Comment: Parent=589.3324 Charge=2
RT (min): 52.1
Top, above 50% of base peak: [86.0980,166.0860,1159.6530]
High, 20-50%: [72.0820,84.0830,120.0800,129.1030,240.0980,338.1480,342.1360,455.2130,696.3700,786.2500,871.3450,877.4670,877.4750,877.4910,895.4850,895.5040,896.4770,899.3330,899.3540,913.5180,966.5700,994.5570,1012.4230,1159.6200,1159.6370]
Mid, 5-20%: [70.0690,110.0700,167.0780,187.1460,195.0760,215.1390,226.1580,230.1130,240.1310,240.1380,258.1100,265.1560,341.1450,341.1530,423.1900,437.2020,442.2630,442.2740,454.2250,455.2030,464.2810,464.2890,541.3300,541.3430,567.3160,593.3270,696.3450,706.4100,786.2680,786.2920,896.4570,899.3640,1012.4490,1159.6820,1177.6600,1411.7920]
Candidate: QETLLEKAVF
Estimated confidence: 0.99
Also possible: nothing close
Modifications: none
Molecular formula: C54H88N12O17
Mass error: +9.5 ppm
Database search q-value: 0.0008
Observed mass: 1176.650 Da
Residues the ladder does not order: Q1-E2, T3-L4, K7-A8
Peak annotations: 86.0980: imm(L/I), 166.0860: y1, 120.0800: imm(F), 895.4850: b8-H2O, 994.5570: b9-H2O, 455.2130: b4-NH3, 72.0820: imm(V), 342.1360: b3-NH3, 240.0980: b2-H2O, 896.4770: b8-NH3, 258.1100: b2, 230.1130: a2, 464.2890: y4, 265.1560: y2, 454.2250: b4-H2O, 706.4100: y6, 593.3270: y5, 567.3160: b5-H2O, 696.3450: b6-H2O, 341.1450: b3-H2O

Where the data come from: Sampled organism(s): Homo sapiens. The study asks whether the peptide-editing chaperone tapasin focuses the MHC class I peptide repertoire toward high-affinity ligands. MHC class I peptides were eluted from 721.220 cells engineered to express tapasin and one of three closely related allomorphs: HLA-B*44:02 (tapasin dependent), HLA-B*44:05 (tapasin independent) or HLA-B*44:05 W147A (tapasin dependent). The peptides of each line were fractionated into pools and analysed by mass spectrometry. Recorded for this sample: strain: LCL 721.220; material: B-lymphoblast cell line; genotype: HLA-B*44:02 with tapasin; extract: MHC class I immunoaffinity purified peptides, acid eluted; fraction: 7. Take into account that no protease digestion was applied to these peptides. These spectra were measured on TripleTOF 5600.